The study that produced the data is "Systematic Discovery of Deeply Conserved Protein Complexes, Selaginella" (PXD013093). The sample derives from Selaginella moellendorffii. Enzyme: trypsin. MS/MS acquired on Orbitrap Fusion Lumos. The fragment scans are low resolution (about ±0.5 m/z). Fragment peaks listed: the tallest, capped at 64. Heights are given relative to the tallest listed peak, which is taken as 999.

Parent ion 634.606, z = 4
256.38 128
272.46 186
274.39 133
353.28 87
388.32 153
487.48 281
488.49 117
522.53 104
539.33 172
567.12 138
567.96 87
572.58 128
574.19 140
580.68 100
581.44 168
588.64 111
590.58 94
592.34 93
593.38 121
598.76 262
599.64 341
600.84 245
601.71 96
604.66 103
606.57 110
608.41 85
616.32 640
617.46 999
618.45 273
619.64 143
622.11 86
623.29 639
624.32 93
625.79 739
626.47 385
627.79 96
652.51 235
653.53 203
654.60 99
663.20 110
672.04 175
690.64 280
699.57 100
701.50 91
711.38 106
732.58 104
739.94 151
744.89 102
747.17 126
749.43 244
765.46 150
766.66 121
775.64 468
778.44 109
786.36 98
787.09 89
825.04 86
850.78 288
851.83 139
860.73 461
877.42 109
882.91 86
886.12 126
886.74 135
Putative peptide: AGSPLLIIAEDIEQEALATLVVNR
Match confidence: high, 90%
Mods: none
Elemental formula: C112H191N29O37
Calculated monoisotopic mass: 2534.3956 Da
Explained intensity: 15%
Peak annotations: 388.32 y3; 487.48 y4; 488.49 y4 M+1; 539.33 b6; 652.51 b7; 672.04 y12++; 701.50 y6; 765.46 b8; 786.36 y14++; 850.78 y15++; 886.12 y16++